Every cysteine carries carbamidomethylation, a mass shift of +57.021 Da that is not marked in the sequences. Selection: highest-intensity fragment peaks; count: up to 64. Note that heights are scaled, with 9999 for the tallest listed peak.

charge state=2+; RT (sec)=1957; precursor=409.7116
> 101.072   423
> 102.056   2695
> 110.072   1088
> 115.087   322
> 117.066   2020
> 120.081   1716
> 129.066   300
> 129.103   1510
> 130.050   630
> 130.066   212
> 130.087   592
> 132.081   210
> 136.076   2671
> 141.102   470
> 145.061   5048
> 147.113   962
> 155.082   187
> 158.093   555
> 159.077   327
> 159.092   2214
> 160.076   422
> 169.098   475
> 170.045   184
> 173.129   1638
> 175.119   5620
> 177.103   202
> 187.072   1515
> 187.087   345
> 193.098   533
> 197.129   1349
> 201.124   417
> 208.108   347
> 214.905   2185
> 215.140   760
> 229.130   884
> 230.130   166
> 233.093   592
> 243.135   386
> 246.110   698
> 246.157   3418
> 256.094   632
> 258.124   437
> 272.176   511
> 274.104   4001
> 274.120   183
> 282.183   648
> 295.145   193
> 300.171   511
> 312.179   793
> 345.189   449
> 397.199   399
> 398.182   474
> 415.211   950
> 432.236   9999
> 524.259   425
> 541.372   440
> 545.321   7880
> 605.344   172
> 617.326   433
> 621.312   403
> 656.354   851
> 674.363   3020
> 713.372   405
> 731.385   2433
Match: SGEIWAR, probability 0.99
Precursor mass error: +0.5 ppm
Annotated peaks:
y1: 175.12
y2: 246.16
y3: 432.24
y4: 545.32
y5: 674.36
y6: 731.39
b2: 145.06
b3: 274.10
y1-NH3: 158.09
y2-NH3: 229.13
y3-NH3: 415.21
y5-H2O: 656.35
y6-H2O: 713.37
b3-H2O: 256.09
a2: 117.07
a3: 246.11
int(GE-CO): 159.08
int(GE): 187.07
int(EI-CO): 215.14
int(WA-CO): 230.13
int(EI): 243.14
int(WA): 258.12
int(IW-CO): 272.18
int(IW): 300.17
Imm-E: 102.06
Imm-W: 159.09

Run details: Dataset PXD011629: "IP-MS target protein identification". Experimental condition: material: SDS-PAGE gel band of immunoprecipitate; treatment: immunoprecipitation with monoclonal antibody; extract: antibody pull-down, in-gel digest. The proteins underwent trypsin digestion. Fragmentation was done with HCD.